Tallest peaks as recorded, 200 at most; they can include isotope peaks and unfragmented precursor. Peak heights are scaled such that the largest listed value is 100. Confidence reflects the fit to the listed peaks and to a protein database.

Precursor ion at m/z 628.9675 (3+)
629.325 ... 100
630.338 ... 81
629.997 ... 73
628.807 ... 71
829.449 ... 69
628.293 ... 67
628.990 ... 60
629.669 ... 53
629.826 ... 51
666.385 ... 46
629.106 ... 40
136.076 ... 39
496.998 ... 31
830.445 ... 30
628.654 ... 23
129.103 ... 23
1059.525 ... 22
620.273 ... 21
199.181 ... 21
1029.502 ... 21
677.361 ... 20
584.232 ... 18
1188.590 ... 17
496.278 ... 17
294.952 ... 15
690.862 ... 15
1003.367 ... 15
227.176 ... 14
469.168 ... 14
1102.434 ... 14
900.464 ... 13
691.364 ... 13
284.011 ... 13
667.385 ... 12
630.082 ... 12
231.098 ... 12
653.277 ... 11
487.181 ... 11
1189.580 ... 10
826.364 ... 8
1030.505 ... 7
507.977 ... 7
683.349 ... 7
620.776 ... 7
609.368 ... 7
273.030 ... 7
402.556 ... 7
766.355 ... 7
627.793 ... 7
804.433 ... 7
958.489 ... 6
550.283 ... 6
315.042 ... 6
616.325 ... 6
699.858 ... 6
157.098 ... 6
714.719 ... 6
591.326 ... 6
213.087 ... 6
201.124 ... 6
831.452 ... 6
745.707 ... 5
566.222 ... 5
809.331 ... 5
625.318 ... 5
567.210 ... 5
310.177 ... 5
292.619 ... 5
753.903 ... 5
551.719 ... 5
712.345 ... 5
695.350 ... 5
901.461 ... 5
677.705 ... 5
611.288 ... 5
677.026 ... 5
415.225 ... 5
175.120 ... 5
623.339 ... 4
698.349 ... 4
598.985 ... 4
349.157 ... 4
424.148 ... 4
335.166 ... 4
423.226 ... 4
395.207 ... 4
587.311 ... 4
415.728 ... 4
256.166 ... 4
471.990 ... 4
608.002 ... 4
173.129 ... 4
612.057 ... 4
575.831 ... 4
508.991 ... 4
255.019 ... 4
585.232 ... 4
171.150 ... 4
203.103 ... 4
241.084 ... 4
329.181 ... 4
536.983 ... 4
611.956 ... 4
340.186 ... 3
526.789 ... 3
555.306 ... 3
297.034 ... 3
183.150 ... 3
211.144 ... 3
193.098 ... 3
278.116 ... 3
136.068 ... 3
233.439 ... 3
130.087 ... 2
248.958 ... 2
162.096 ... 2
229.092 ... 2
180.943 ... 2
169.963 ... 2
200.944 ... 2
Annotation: y2 310.177, y4 496.278, y5 609.368, y6 666.385, y7 829.449, y7(2+) 415.225, y8 958.489, y9 1059.525, y10 1188.590, y12(2+) 699.858, b4 487.181, b5 584.232, b7 826.364, y1-H2O 129.103, y1-NH3 130.087, y12-H2O(2+) 690.862, b2-H2O 241.084, b4-H2O 469.168, b5-H2O 566.222, b5-NH3 567.210, b7-NH3 809.331, a2 231.098, int. PLE 340.186, imm Y 136.076, y7(2+)+i 415.728, b5+i 585.232, y6+i 667.385, y12-H2O(2+)+i 691.364, y7+i 830.445, y7+2i 831.452
Possible identities: {"EENNPLETEYGLSVYK": "confident"}
Theoretical neutral mass: 1883.8789 Da
Mass error: +0.9 ppm
Cleavages seen: 10 of 15
Source protein: DNA replication licensing factor MCM3 (MCM3, P25205)
Order not fixed by the main ion series: E1-N4, S13-V14, Y15-K16

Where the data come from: Sampled organism(s): Homo sapiens. Fragmented using HCD.